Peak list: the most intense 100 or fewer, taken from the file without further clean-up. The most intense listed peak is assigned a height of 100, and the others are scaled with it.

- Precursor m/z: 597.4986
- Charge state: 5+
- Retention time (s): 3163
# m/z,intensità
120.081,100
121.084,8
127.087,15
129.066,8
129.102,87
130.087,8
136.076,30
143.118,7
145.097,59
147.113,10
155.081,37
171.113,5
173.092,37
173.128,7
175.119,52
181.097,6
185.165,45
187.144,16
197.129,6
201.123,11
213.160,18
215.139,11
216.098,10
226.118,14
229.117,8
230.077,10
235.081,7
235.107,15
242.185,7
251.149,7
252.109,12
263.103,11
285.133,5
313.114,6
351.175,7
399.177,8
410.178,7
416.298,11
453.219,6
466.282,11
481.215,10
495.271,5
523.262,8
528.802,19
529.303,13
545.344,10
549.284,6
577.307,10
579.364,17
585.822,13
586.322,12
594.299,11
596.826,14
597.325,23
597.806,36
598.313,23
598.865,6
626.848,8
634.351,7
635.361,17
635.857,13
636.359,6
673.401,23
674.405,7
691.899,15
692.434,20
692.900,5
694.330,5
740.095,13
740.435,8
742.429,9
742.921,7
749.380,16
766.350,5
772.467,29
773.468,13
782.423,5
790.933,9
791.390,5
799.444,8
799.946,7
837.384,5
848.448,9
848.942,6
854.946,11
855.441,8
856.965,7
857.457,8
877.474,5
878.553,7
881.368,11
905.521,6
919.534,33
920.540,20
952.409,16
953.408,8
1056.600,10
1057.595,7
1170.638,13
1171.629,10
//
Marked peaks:
120.081  imm F
121.084  imm F 13C
129.066  int. AG
143.118  int. LG-28
145.097  a_2
155.081  b_2-18
171.113  int. LG
173.092  b_2
175.119  y_1
185.165  int. LV-28
187.144  int. TL-28
197.129  int. TL-18
213.160  int. LV
215.139  int. TL
216.098  int. NT
226.118  b_3-18
230.077  int. DN
235.107  int. DF-28
242.185  int. IK
251.149  int. HL
252.109  int. NH
263.103  int. DF
285.133  int. HF
351.175  int. VNH
399.177  int. NHF
410.178  int. GNTH
416.298  y_3
528.802  y_8^2+
529.303  y_8^2+ 13C
545.344  y_4
577.307  y_9-17^2+
585.822  y_9^2+
586.322  y_9^2+ 13C
626.848  y_10-17^2+
635.361  y_10^2+
635.857  y_10^2+ 13C
636.359  y_10^2+ 13C2
673.401  y_5
674.405  y_5 13C
691.899  y_11^2+
742.429  y_12^2+
772.467  y_6
773.468  y_6 13C
790.933  y_13-17^2+
799.444  y_13^2+
799.946  y_13^2+ 13C
848.448  y_14-17^2+
848.942  y_14-17^2+ 13C
856.965  y_14^2+
919.534  y_7
920.540  y_7 13C
1056.600  y_8
1057.595  y_8 13C
1170.638  y_9
Candidate peptides:
#1 ATAGNTHLGGEDFDNTLVNHFVQEIKR 99%
Formula: C129H199N39O43
Monoisotopic mass: 2982.4584 Da
Error: -0.6 ppm
Explained intensity: 61%

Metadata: The digest was prepared with trypsin. Spectra were acquired by HCD fragmentation; the instrument was Q Exactive.